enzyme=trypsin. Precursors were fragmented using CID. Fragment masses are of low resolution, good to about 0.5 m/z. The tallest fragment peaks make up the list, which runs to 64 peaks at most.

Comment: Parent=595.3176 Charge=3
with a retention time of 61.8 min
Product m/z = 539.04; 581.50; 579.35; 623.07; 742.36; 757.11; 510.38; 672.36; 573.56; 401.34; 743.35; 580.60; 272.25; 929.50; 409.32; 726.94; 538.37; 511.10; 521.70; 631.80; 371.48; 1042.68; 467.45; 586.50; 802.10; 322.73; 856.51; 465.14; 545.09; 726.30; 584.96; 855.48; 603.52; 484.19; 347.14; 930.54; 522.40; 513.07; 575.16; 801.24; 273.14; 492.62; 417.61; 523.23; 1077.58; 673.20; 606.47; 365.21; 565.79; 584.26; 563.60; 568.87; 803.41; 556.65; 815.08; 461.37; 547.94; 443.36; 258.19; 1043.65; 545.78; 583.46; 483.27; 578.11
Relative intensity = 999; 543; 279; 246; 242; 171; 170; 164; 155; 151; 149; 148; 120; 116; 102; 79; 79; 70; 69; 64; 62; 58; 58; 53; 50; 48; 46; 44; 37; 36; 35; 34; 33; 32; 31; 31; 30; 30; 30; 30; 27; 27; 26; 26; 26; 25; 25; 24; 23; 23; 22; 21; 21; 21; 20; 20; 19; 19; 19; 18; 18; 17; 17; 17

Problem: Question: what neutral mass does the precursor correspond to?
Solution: In daltons, 1782.931, from (m/z − 1.00728) × 3.

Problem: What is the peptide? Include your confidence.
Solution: [TMT6plex]-MPDVEQLYGLHPR
Chance of being right: 99%

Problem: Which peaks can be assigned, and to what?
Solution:
- y2, 272.25
- b5^2, 401.34
- y3, 409.32
- y4, 522.40
- y5, 579.35
- b8^2, 603.52
- y10^2, 606.47
- b9-H2O^2, 623.07
- b4, 672.36
- b4 13C, 673.20
- y6, 742.36
- y6 13C, 743.35
- b11^2, 757.11
- y7, 855.48
- b6, 929.50
- b6 13C, 930.54
- b7, 1042.68
- b7 13C, 1043.65

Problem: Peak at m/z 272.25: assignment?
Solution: At m/z 272.25: y2, corresponding to the last 2 residues (PR), charge 1+.

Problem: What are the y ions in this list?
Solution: y2, y3, y4, y5, y6, y7 and y10.

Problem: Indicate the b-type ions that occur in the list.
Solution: b4, b5, b6, b7, b8 and b11.